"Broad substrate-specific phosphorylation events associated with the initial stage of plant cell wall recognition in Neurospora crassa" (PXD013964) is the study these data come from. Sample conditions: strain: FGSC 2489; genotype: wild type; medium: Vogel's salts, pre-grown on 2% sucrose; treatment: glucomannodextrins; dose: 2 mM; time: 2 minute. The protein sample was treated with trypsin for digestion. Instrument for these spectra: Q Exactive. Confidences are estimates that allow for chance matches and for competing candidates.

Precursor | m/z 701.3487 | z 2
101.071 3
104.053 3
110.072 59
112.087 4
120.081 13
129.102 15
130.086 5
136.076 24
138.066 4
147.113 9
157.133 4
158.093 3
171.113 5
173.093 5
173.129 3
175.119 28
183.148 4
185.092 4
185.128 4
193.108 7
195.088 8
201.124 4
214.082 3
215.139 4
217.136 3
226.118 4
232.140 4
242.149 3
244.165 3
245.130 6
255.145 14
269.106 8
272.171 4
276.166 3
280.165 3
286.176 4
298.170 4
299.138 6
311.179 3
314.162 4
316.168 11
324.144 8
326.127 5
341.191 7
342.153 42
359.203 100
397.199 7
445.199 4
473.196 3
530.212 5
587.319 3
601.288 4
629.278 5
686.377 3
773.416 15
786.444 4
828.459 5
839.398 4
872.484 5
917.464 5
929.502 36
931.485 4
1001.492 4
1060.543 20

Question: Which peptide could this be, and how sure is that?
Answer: FGHMGVSVLDPSR
Probability correct: 98%

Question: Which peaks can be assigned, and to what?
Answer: 359.203 (y3); 110.072 (imm H); 342.153 (b3); 929.502 (y9); 175.119 (y1); 1060.543 (y10); 773.416 (y7); 120.081 (imm F); 195.088 (internal GH); 324.144 (b3-H2O); 269.106 (internal HM); 341.191 (y3-H2O); 872.484 (y8); 326.127 (internal GHM); 530.212 (b5); 629.278 (b6); 601.288 (a6); 185.092 (internal PS); 445.199 (a4); 314.162 (a3); 112.087 (imm R-NH3); 286.176 (internal VSV); 158.093 (y1-NH3); 686.377 (y6); 473.196 (b4); 587.319 (y5); 104.053 (imm M)

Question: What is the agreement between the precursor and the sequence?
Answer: -3.0 ppm, based on a calculated m/z of 701.3508.

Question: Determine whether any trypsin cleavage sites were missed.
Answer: There are none.